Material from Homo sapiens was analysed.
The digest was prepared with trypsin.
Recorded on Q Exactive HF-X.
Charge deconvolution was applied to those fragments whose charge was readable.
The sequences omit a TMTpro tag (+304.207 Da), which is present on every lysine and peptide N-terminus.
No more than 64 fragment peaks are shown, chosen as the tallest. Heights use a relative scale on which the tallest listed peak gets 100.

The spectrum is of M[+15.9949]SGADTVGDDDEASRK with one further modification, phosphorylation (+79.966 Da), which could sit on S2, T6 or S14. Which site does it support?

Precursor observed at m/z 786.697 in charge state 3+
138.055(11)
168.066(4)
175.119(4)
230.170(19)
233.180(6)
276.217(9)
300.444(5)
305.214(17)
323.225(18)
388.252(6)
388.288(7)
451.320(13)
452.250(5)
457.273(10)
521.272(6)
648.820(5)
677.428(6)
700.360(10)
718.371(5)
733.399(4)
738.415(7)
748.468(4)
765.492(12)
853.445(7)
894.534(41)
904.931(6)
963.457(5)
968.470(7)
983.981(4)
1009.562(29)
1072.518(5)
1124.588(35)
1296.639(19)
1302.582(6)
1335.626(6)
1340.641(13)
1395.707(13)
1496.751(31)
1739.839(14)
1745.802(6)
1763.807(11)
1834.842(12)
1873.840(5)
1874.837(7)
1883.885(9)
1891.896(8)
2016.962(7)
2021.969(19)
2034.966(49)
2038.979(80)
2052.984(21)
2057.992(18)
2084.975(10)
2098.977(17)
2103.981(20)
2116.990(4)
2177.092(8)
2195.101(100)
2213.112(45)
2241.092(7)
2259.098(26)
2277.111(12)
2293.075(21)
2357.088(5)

Putting the modification on S2 matches y11 at 1496.751 and y14 at 1739.839; putting it on T6 does not. The signal assigned to y5 at 894.534, y7 at 1124.588 and y11 at 1496.751 is compatible with S2 and not with S14. The site is S2: M[+15.9949]S[+79.9663]GADTVGDDDEASRK.

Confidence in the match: 0.95
Fragment assignments: 305.214 = cleaved tag | 451.320 = y1 | 452.250 = b1 | 521.272 = b2-98 | 648.820 = y9^2 | 677.428 = y3-17 | 748.468 = y4-17 | 765.492 = y4 | 894.534 = y5 | 904.931 = y15-98^2 | 1009.562 = y6 | 1124.588 = y7 | 1296.639 = y9 | 1395.707 = y10 | 1496.751 = y11 | 1739.839 = y14